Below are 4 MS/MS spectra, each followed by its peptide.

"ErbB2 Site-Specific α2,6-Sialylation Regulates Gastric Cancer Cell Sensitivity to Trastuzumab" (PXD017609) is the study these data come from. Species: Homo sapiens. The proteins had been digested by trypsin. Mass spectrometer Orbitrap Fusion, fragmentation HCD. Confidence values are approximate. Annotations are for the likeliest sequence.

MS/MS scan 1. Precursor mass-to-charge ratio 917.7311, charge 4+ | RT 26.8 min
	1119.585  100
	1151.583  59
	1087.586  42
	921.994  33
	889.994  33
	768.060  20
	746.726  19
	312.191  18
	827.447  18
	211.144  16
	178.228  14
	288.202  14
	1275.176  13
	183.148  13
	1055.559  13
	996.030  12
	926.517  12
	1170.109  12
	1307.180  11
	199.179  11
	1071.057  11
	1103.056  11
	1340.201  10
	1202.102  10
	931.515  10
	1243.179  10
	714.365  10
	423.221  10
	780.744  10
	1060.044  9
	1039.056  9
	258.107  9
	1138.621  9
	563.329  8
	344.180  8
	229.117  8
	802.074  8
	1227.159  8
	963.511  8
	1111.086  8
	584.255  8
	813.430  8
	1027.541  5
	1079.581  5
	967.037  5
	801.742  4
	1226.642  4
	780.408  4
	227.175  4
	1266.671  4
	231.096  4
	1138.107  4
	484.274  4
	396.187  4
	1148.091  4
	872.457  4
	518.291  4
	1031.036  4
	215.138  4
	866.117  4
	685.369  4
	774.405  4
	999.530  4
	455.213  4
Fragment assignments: {"y2": 288.20, "y4": 518.29, "y15^2": 921.99, "y17^2": 1031.04, "y19^2": 1103.06, "y20^2": 1151.58, "y20^3": 768.06, "y21^2": 1202.10, "y21^3": 801.74, "y23^2": 1307.18, "b2": 227.18, "b4": 484.27, "b6": 714.37, "b7": 827.45, "b8": 926.52, "b9": 1055.56, "y15-64^2": 889.99, "y19-64^2": 1071.06, "y20-64^2": 1119.59, "y21-64^2": 1170.11, "y23-64^2": 1275.18, "a2": 199.18, "PLT internal": 312.19, "TEL internal": 344.18, "y21^3+i": 802.07}
Match: LLQETELVEPLTPSGAM(+15.99)PNQAQM(+15.99)RILKETELR
Conf.: high, 90%

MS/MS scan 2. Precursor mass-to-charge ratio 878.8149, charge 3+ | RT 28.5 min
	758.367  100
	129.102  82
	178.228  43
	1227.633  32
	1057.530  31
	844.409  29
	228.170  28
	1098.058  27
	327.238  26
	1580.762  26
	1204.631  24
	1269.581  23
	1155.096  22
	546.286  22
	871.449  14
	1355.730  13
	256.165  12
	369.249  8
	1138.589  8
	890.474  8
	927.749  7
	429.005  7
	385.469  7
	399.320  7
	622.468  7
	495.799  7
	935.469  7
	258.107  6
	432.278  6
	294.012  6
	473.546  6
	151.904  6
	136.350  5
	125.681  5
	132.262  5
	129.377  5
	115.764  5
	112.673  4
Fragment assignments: {"y5": 546.29, "y7": 758.37, "y8": 871.45, "y9": 1057.53, "y11": 1227.63, "y12": 1355.73, "y21^2": 1098.06, "b2": 228.17, "b3": 327.24, "y1-18": 129.10}
Match: VKVLGSGAFGTVYKGIWIPDGENVK
Conf.: high, 90%

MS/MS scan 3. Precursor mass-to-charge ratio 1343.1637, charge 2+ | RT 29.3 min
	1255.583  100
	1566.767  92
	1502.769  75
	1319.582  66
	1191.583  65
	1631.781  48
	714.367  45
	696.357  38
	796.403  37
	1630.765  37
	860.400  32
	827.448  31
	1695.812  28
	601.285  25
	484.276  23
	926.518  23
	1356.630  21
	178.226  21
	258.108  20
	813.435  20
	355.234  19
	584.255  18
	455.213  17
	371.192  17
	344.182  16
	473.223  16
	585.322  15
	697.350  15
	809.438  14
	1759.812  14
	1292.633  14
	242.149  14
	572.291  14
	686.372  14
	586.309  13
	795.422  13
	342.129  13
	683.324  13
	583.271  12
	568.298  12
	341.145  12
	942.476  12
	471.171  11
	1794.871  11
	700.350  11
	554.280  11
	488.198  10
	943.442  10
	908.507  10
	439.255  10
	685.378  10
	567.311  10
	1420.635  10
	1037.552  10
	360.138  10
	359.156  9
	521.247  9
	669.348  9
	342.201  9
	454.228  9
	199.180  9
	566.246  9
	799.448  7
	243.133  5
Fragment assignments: {"y4": 521.25, "y7": 860.40, "y12": 1319.58, "y13": 1420.64, "y15": 1630.77, "y16": 1759.81, "b3": 355.23, "b4": 484.28, "b5": 585.32, "b6": 714.37, "b7": 827.45, "b8": 926.52, "y7-64": 796.40, "y8-64": 943.44, "y12-64": 1255.58, "y13-64": 1356.63, "y15-64": 1566.77, "y16-64": 1695.81, "y17-64": 1794.87, "b5-18": 567.31, "b5-17": 568.30, "b6-18": 696.36, "b7-18": 809.44, "b8-18": 908.51, "b9-18": 1037.55, "a2": 199.18, "a6": 686.37, "QET-18 internal": 341.15, "ETE-18 internal": 342.13, "ELV internal": 342.20, "TEL internal": 344.18, "QET internal": 359.16, "ETE internal": 360.14, "LQE internal": 371.19, "LVEP internal": 439.26, "ETEL internal": 473.22, "QETE internal": 488.20, "y15+i": 1631.78}
Match: LLQETELVEPLTPSGAM(+15.99)PNQAQM(+15.99)R
Conf.: high, 90%

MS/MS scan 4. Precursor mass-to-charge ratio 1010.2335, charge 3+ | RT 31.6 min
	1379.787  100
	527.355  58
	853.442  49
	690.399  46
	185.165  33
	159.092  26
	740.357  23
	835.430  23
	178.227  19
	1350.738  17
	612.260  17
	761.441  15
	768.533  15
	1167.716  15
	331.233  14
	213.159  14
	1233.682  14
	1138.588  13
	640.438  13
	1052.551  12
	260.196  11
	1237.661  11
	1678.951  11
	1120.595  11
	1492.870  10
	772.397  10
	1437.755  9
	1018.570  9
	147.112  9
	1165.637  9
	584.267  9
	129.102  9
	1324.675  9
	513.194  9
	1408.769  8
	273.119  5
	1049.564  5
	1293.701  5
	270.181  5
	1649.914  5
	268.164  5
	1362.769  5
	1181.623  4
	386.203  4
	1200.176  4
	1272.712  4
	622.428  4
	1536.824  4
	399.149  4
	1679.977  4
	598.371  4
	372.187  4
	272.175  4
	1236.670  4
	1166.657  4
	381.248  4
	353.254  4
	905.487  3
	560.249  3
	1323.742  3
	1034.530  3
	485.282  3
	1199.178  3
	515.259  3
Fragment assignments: {"y1": 147.11, "y2": 260.20, "y3": 331.23, "y5": 527.36, "y6": 640.44, "y7": 768.53, "y11": 1167.72, "y13": 1379.79, "y13^2": 690.40, "y14": 1492.87, "y15": 1678.95, "y22^2": 1199.18, "y23^2": 1272.71, "y27^2": 1408.77, "b2": 213.16, "b3": 270.18, "b13": 1237.66, "b14": 1350.74, "b15": 1536.82, "b16": 1649.91, "y1-18": 129.10, "y13-17": 1362.77, "b9-18": 772.40, "b11-18": 1034.53, "a2": 185.17, "PVA internal": 268.16, "GSGA internal": 273.12, "IPVA internal": 381.25, "PDGE internal": 399.15, "PDGEN internal": 513.19, "PDGENV internal": 612.26, "imm. W": 159.09}
Match: VLGSGAFGTVYKGIWIPDGENVKIPVAIK
Conf.: very high, 99%